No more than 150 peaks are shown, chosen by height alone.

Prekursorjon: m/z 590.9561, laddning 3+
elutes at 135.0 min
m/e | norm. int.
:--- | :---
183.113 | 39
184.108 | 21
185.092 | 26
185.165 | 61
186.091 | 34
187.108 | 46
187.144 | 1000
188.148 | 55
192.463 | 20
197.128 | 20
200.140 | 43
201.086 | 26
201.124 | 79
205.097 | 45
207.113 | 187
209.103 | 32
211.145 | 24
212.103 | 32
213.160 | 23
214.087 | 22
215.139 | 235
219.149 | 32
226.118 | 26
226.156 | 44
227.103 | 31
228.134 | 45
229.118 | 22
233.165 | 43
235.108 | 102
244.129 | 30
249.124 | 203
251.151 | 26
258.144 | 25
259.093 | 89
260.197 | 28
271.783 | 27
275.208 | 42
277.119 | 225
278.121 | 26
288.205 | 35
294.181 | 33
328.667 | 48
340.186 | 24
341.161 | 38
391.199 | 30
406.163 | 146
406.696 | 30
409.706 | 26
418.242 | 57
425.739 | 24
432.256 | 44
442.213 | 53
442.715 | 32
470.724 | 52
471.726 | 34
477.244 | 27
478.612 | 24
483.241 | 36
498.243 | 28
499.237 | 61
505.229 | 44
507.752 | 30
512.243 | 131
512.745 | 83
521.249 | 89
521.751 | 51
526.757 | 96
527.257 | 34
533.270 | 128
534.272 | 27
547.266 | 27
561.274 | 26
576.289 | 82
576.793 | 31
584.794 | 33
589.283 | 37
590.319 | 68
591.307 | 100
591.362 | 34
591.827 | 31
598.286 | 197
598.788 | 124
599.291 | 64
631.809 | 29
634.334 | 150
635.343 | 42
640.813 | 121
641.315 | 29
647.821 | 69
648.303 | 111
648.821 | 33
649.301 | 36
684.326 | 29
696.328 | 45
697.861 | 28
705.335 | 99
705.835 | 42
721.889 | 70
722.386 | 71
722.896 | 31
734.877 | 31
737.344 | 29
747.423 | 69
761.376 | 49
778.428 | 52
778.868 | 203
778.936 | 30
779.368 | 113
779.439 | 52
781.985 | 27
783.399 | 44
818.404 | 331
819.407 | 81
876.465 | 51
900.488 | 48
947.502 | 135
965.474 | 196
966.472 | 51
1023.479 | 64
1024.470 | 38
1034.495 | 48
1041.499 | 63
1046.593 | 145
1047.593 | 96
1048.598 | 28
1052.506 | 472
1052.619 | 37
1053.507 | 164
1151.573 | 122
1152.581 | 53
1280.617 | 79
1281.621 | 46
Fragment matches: 418.242 [y3 +RDK], 533.270 [y4 +D], 648.303 [y5 +D], 761.376 [y6 +I], 818.404 [y7 +G], 409.706 [y7(2+)], 965.474 [y8 +F], 483.241 [y8(2+)], 1052.506 [y9 +S], 526.757 [y9(2+)], 1151.573 [y10 +V], 576.289 [y10(2+)], 1280.617 [y11 +E], 640.813 [y11(2+)], 705.335 [y12(2+) +E], 778.868 [y13(2+) +F], 215.139 [b2 +TL], 244.129 [y2-18], 1034.495 [y9-18], 631.809 [y11-18(2+)], 696.328 [y12-18(2+)], 197.128 [b2-18], 187.144 [a2], 187.108 [internal VS], 201.124 [internal EV-28], 205.097 [internal FG], 207.113 [internal SF-28], 229.118 [internal EV], 235.108 [internal SF], 249.124 [internal FE-28], 259.093 [internal EE], 277.119 [internal FE], 391.199 [internal VSFG], 406.163 [internal FEE], 505.229 [internal FEEV], 188.148 [a2 iso1], 278.121 [internal FE iso1], 527.257 [y9(2+) iso1], 534.272 [y4 iso1], 576.793 [y10(2+) iso1], 641.315 [y11(2+) iso1], 649.301 [y5 iso1], 705.835 [y12(2+) iso1], 779.368 [y13(2+) iso1], 819.407 [y7 iso1], 966.472 [y8 iso1], 1053.507 [y9 iso1], 1152.581 [y10 iso1], 1281.621 [y11 iso1]
Match: TLFEEVSFGIDDRDK 99%
Modifications: none
Chemical formula: C78H119N19O28
Theoretical neutral mass: 1769.8472 Da
Precursor mass error: -0.4 ppm
Intensity explained: 58%
Cleavages seen: 11 of 14
From protein: ABC transporter, ATP-binding protein (CT1303, Q8KCV7)
Position in protein: 17-31
Protein's organism: Chlorobaculum tepidum
Measured neutral mass: 1769.846 Da

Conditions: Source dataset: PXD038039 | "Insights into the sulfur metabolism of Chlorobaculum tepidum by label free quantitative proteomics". Source species: Chlorobaculum tepidum TLS. Enzyme: trypsin. The spectra were recorded with HCD fragmentation.